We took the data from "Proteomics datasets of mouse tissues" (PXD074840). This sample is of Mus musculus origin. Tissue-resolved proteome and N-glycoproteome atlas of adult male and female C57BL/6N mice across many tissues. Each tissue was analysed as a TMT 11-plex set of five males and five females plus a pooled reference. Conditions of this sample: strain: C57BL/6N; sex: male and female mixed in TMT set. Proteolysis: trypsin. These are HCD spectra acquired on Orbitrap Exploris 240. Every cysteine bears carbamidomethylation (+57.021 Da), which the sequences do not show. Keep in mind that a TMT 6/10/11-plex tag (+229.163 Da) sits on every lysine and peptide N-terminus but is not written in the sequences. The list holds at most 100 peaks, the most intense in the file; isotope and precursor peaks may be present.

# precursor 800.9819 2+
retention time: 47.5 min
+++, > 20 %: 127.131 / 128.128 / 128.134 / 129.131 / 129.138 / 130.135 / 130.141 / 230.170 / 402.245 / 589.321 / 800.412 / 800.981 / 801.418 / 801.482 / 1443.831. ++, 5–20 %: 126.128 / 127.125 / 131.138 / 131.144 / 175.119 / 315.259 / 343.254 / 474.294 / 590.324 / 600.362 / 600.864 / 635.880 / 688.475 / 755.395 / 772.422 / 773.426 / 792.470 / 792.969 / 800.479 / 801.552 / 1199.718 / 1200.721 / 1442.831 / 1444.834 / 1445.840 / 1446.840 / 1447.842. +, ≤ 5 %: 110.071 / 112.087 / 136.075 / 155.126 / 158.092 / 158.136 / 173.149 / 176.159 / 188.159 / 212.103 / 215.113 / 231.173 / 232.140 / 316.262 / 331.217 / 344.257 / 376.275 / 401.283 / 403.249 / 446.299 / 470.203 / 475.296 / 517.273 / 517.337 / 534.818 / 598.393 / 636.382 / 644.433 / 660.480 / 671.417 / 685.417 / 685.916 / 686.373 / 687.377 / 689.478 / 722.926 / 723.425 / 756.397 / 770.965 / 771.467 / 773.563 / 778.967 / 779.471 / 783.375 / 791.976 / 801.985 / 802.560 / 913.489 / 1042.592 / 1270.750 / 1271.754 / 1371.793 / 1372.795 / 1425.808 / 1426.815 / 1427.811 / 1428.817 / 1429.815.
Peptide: TKLPWDAVGR - 99%
Mods: only the fixed ones
Precursor mass error: -0.6 ppm
Bonds covered: 7 of 9
Protein's organism: Mus musculus
Neutral mass: 1599.949 Da
Fragment annotation: 175.119 y1 | 232.140 y2 | 402.245 y4 | 517.273 y5 | 913.489 y8 | 331.217 b1 | 688.475 b2 | 1199.718 b6 | 600.362 b6++ | 1270.750 b7 | 635.880 b7++ | 685.417 b8++ | 158.092 y1-NH3 | 215.113 y2-NH3 | 783.375 y7-NH3 | 660.480 a2 | 773.563 a3 | 791.976 prec-H2O++ | 792.470 prec-NH3++ | 800.981 prec++ | 470.203 int(PWDA) | 112.087 R-NH3 immonium | 230.170 cleaved tag | 126.128 reporter | 127.125 reporter | 127.131 reporter | 128.128 reporter | 128.134 reporter | 129.131 reporter | 129.138 reporter | 130.135 reporter | 130.141 reporter | 131.138 reporter | 131.144 reporter | 231.173 cleaved tag isotope | 403.249 y4 isotope | 600.864 b6++ isotope | 636.382 b7++ isotope | 685.916 b8++ isotope | 689.478 b2 isotope | 792.969 prec-NH3++ isotope | 801.482 prec++ isotope | 801.985 prec++ 2nd isotope | 1200.721 b6 isotope | 1271.754 b7 isotope